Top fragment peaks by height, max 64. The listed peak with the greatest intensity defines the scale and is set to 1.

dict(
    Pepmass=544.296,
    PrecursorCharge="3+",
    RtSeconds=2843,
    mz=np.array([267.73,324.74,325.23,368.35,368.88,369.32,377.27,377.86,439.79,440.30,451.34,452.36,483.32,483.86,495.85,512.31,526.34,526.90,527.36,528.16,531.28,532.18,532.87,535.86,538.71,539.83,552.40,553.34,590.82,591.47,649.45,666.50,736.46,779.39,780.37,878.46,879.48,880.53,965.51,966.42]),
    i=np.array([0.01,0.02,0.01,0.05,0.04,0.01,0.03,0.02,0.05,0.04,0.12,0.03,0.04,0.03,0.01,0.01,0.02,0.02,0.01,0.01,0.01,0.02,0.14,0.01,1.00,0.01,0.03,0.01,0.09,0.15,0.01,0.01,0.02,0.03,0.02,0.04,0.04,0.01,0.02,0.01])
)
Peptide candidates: {"[+304.2071]-ETDEVSNTK[+304.2071]": 0.99}
Backbone bonds with an ion: 5 of 8 | Source protein: Protein PRRC2C (PRRC2C, Q9Y520) | Species: Homo sapiens | Observed mass: 1629.866 Da
Labelled peaks: 451.34: y1 | 552.40: y2 | 377.27: y4²⁺ | 779.39: b4 | 878.46: b5 | 439.79: b5²⁺ | 965.51: b6 | 483.32: b6²⁺ | 368.35: y4-H2O²⁺ | 538.71: prec-H2O³⁺ | 452.36: y1 isotope | 553.34: y2 isotope | 780.37: b4 isotope | 966.42: b6 isotope

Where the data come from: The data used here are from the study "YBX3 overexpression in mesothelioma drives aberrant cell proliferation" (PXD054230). organism=Homo sapiens. Sample conditions: material: cultured cells; extract: OOPS interface (RNA-bound proteins); mixed conditions: mesothelioma patient-derived cell lines 7T, 8T, 13T and healthy primary control cells. The proteins had been digested by trypsin. The mass spectrometer used was Orbitrap Fusion Lumos, with CID as the fragmentation method. Fragment masses are of low resolution, good to about 0.5 m/z.